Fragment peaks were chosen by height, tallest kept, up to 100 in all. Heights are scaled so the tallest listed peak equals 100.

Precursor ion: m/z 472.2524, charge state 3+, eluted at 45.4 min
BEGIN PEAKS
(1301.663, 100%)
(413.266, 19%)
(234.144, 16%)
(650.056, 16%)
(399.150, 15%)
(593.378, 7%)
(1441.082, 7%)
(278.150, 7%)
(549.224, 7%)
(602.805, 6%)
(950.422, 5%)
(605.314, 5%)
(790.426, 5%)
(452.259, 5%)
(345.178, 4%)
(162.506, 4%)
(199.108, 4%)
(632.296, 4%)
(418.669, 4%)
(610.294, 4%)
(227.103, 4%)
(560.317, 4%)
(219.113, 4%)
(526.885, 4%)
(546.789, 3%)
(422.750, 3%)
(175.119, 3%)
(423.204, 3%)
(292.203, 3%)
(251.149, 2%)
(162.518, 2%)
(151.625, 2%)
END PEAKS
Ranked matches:
  LPEGDLGKEIESK	0.99
Modified residues: none | Elemental formula: C61H103N15O23 | Monoisotopic mass: 1413.7351 Da | Source protein: Eukaryotic translation initiation factor 5A (LOC113045927, A0A6P6JS15) | Location: 115-127
Marked peaks:
mz,ion
1301.663,y12
234.144,y2
399.150,internal PEGD
602.805,y11++
605.314,y5
790.426,y7
452.259,y8++
345.178,y3-H2O
199.108,internal PE-CO
227.103,internal PE

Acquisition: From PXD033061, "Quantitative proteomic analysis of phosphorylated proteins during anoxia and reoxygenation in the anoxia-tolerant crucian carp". Sampled organism(s): Carassius carassius. The study asks how protein phosphorylation in the brain and liver of the anoxia-tolerant crucian carp changes during anoxia and reoxygenation. Fish were kept 5 days in normoxia, 5 days in anoxia, or 5 days in anoxia followed by 1 day of reoxygenation, and phosphopeptides were quantified label-free. This deposit holds only brain runs. Sample conditions: material: brain; extract: phosphopeptides (TiO2 enrichment). Proteolytic enzyme: trypsin. The instrument used was Q Exactive.